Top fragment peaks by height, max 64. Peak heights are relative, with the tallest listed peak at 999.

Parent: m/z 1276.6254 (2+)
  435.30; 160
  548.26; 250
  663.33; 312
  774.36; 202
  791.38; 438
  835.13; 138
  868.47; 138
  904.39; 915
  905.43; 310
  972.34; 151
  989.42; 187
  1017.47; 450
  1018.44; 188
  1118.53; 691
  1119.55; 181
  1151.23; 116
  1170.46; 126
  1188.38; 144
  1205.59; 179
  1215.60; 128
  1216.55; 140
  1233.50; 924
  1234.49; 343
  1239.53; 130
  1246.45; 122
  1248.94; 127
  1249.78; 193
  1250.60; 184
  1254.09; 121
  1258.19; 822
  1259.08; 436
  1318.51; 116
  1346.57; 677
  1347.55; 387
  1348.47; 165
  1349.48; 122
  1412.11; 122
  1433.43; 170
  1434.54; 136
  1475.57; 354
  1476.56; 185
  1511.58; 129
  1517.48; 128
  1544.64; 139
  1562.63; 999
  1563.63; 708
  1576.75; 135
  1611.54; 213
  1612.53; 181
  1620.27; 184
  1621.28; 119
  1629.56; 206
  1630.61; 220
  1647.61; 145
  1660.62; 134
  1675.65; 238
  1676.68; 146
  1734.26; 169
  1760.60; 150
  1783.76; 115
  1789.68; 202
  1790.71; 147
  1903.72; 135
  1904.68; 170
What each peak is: y4 435.30; y5 548.26; y6 663.33; y7-NH3 774.36; y7 791.38; y8 904.39; y8 isotope 905.43; b9-NH3 972.34; b9 989.42; y9 1017.47; y9 isotope 1018.44; y10 1118.53; y10 isotope 1119.55; b11-NH3 1188.38; b11 1205.59; y11-H2O 1215.60; y11-NH3 1216.55; y11 1233.50; y11 isotope 1234.49; b12 1318.51; y12 1346.57; y12 isotope 1347.55; b13 1433.43; b13 isotope 1434.54; y13 1475.57; y13 isotope 1476.56; b14-NH3 1517.48; y14-H2O 1544.64; y14 1562.63; y14 isotope 1563.63; b15-H2O 1629.56; b15-H2O isotope 1630.61; b15 1647.61; y15 1675.65; y15 isotope 1676.68; b16 1760.60; y16 1789.68; y16 isotope 1790.71; y17 1903.72; y17 isotope 1904.68
Best hit: MTTSLNNNLSELDTLLQDLSNSK with an M+1 precursor
ID confidence: probable, 90%
Alternative assignments: none
Modified residues: none
Elemental formula: C105H179N29O42S
Monoisotopic mass: 2550.2483 Da
From protein: LIM zinc-binding domain-containing protein (BEMITA_LOCUS429, A0A9N9ZWE0)
Location: 1-23
Protein's organism: Bemisia tabaci
Observed mass: 2551.236 Da (M+1 peak)
Order not shown by the fragments: M1-N6, S20-K23

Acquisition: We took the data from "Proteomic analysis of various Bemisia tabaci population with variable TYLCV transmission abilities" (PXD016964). The material is from Bemisia tabaci. Recorded for this sample: material: whole adult insects; medium: cotton seedlings. Cleaved with trypsin. Instrument of acquisition: LTQ Orbitrap Velos. Fragment m/z values are accurate only to about 0.5.